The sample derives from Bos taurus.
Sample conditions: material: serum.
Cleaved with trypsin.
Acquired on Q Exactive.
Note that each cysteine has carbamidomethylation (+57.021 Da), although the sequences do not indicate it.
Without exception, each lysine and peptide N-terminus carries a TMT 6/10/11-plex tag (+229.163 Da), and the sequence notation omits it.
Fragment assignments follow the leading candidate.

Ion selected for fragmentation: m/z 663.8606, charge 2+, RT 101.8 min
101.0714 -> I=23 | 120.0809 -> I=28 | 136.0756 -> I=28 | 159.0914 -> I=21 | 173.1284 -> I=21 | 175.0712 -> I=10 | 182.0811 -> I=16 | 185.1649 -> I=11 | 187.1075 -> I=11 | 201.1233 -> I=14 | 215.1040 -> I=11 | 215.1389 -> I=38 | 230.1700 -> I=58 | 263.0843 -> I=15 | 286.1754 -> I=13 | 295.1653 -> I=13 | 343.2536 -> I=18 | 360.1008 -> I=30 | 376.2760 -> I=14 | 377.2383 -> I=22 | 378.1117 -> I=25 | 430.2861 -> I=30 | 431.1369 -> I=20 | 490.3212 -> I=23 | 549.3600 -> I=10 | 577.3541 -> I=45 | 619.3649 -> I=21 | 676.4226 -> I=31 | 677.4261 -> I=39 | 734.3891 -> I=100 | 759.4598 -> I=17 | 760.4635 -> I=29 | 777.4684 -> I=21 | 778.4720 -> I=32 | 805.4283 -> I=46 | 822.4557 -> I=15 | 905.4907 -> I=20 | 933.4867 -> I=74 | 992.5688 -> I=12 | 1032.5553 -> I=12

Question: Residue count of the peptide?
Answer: Number of residues: 9.

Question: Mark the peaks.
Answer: {"b4": 734.3891, "b6": 933.4867, "cleaved tag": 230.1700, "b5": 805.4283, "imm Y": 136.0756, "imm F": 120.0809, "imm Q": 101.0714, "b2": 490.3212, "b1": 377.2383, "b3": 619.3649, "a6": 905.4907, "y1": 182.0811, "y2": 295.1653, "b7": 1032.5553}

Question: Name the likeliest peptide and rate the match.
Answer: {"FIEDAQVLY": 0.99}

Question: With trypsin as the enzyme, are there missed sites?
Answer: Count: 0.

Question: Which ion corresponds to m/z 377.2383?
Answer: For m/z 377.2383, the assignment is b1: the first residue (F), charge 1+.

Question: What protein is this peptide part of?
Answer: Serpin A3-1 (SERPINA3-1, Q9TTE1), residues 147 to 155 (shared; other genes: 2).